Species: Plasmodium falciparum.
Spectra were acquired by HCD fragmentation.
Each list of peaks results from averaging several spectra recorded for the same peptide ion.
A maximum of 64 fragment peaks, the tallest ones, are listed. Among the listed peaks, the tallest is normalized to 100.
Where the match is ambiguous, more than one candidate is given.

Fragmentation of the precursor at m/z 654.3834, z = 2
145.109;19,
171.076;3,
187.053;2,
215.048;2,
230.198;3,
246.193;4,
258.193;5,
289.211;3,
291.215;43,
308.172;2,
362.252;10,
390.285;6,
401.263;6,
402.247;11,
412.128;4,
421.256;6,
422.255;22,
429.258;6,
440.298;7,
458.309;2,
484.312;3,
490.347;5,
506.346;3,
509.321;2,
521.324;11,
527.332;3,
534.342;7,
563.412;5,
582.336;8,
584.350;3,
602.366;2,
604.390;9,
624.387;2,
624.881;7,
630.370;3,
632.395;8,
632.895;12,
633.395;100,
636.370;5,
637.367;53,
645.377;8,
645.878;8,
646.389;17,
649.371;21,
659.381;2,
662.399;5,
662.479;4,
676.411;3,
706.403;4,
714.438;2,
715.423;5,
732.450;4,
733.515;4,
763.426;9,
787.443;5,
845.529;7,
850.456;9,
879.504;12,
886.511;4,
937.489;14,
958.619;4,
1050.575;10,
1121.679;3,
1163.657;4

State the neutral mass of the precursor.
1306.752 Da. Working: subtract the proton mass 1.00728 from the m/z, then multiply by 2.

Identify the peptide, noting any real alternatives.
[iTRAQ4plex]-ILSSGGQVMK[iTRAQ4plex], probability 0.99

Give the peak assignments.
y1 291.22, y2 422.26, tag ion 145.11, y8 937.49, y3 521.32, y9 1050.58, y6 763.43, y7 850.46, precursor-H2O 2+ iso1 645.88, precursor-H2O 2+ 645.38, b3-H2O 440.30, b7 787.44, b1 258.19, y5 706.40, b8 886.51, a1 230.20, b4-H2O 527.33, b5-H2O 584.35, b3 458.31, b6 659.38, b5 602.37

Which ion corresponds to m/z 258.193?
Peak m/z 258.193 -> b1: the first residue (I), charge 1+.

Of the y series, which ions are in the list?
y1, y2, y3, y5, y6, y7, y8 and y9.